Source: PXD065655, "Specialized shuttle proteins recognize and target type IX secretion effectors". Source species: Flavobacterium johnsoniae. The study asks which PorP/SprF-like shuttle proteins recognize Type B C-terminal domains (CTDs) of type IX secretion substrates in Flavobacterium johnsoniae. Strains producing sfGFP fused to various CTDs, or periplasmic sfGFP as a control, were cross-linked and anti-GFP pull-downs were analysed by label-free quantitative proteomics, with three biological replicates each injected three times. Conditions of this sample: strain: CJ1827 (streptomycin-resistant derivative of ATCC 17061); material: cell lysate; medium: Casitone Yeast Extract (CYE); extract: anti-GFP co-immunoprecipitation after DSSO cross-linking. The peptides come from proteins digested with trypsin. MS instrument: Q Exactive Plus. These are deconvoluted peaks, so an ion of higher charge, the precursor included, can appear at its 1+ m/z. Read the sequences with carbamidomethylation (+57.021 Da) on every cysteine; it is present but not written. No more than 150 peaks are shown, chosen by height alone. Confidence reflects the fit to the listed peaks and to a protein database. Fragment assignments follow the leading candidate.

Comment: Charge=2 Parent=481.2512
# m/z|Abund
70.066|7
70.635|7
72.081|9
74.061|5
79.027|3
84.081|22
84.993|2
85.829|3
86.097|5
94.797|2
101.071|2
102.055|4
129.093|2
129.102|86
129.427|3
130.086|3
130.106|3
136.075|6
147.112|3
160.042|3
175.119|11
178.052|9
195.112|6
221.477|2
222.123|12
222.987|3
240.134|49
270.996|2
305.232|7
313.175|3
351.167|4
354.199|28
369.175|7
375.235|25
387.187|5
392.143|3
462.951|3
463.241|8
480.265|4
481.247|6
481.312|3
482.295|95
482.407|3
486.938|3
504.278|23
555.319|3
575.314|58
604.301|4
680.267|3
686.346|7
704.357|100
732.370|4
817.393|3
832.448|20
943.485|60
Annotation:
y1 175.119
y3 375.235
y4 504.278
y5 575.314
y6 704.357
y7 832.448
b3 387.187
y6-H2O 686.346
b2-H2O 240.134
b3-H2O 369.175
a1 102.055
p(2+) 481.247
Imm-K-NH3 84.081
Imm-L/I 86.097
Rank 1: EKEAESLR
Certainty: 99%
Alternative assignments: nothing close
Modifications: none
Molecular formula: C39H68N12O16
Calculated monoisotopic mass: 960.4876 Da
Precursor mass error: +0.2 ppm
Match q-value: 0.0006
Source protein: Flotillin (SAMN05444388_10855, A0A1M5R9L7)
Location: 296-303
Organism: Flavobacterium johnsoniae